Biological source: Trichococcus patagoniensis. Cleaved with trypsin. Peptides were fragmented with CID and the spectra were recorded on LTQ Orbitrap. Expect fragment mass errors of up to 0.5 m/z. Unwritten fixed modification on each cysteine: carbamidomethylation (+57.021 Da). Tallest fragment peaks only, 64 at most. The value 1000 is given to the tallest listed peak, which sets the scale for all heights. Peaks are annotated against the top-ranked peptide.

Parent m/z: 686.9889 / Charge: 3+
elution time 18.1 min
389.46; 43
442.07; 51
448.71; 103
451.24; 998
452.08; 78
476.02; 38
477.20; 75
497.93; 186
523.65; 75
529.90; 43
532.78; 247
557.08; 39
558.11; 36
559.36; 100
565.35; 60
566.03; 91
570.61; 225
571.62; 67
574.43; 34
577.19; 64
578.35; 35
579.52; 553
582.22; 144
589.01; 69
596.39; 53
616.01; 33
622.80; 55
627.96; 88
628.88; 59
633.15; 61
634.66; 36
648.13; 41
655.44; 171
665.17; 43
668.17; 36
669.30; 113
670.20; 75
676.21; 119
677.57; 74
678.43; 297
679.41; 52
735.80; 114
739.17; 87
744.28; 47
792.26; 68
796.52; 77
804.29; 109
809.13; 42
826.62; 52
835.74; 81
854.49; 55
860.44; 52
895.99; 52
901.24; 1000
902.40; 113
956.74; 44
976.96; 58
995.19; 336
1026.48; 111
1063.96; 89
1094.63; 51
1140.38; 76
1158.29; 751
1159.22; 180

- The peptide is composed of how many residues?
  Residues: 19.

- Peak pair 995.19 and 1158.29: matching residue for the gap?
  Taking the difference yields 163.10, in agreement with tyrosine (Y), residue mass 163.06.

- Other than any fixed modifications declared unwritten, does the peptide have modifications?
  Yes, it is modified: oxidation on M1 and oxidation on M3.

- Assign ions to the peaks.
  476.02 is y5+ | 676.21 is y7+ +SL | 804.29 is y8+ +Q | 901.24 is y9+ +P | 451.24 is y9++ | 532.78 is y10++ +Y | 739.17 is y14++ | 854.49 is y16++ +TE | 448.71 is b8++ | 995.19 is b9+ +V | 497.93 is b9++ | 1158.29 is b10+ +Y | 579.52 is b10++ | 627.96 is b11++ +P | 735.80 is b13++ +QS | 792.26 is b14++ +L | 835.74 is b15++ +S | 570.61 is b10-H2O++ | 582.22 is y11++ or b5+ | 902.40 is y9+ M+1 | 1159.22 is b10+ M+1

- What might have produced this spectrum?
  M(ox)GM(ox)TEKADVYPQSLSGGQK
Conf.: very high, 99%